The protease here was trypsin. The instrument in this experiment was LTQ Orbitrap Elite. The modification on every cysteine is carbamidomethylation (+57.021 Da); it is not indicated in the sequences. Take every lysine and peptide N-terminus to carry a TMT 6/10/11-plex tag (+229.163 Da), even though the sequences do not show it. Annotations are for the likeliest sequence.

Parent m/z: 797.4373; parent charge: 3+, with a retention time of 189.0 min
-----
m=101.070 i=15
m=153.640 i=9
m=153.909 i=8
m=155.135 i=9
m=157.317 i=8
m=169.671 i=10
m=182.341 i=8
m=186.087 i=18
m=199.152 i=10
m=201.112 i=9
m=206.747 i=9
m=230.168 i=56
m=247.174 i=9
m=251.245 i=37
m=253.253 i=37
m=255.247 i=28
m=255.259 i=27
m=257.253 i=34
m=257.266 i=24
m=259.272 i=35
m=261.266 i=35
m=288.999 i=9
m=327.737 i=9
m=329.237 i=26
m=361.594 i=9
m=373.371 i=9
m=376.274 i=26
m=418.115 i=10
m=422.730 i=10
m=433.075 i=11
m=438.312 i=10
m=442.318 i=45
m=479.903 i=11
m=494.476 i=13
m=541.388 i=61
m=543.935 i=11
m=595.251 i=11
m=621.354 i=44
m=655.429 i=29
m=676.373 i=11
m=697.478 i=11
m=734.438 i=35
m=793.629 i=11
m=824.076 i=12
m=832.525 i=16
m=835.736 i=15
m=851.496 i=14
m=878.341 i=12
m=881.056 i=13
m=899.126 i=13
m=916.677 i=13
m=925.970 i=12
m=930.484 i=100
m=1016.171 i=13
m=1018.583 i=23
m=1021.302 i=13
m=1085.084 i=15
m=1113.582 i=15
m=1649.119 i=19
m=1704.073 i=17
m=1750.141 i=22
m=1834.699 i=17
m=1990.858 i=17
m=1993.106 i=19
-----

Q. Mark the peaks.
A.
- y1, 376.274
- y3, 621.354
- y4, 734.438
- y7, 1018.583
- b1, 329.237
- b2, 442.318
- b3, 541.388
- b4, 655.429
- b6, 930.484
- b8-NH3, 1113.582
- immonium Q, 101.070
- intact tag, 230.168

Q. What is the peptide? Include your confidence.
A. {"VLVNCDLSELGQVLNMK": "99%"}

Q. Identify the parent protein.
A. Ankyrin repeat-rich membrane spanning protein (MGAL_10B016393, A0A8B6CTD1), residues 1263 to 1279.

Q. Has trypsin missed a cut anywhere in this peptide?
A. No, none.

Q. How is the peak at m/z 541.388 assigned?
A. Peak at m/z 541.388, assigned b3: the first 3 residues (VLV), charge 1+.